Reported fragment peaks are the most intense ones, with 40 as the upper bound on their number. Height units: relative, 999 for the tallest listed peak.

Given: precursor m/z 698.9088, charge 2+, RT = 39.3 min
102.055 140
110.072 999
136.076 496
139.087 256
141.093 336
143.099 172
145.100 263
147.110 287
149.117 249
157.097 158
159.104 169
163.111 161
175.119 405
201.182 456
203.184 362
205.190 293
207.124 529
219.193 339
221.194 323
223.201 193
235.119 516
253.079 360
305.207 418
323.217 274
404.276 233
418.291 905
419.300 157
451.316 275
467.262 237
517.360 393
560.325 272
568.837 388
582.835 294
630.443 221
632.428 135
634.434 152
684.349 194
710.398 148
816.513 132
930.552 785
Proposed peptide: (itraq8)-LVIEGNPHLT
Certainty: 0.99
Formula: C56[13C]7H105N16[15N]O18; Calculated monoisotopic mass: 1395.8029 Da; Precursor mass error: +0.1 ppm; Share of listed intensity explained: 31%; Termini: one end was not made by the enzyme; Order not shown by the fragments: E4-G5, P7-H8, L9-T10
Peak identities: y1-H2O 102.055; imm. H 110.072; b1 418.291; y4 467.262; b2 517.360; b8++ 582.835; b3 630.443; b5 816.513; b6 930.552

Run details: Organism(s): Penaeus vannamei. The peptides come from proteins digested with trypsin. The experiment used Q Exactive HF as its mass spectrometer.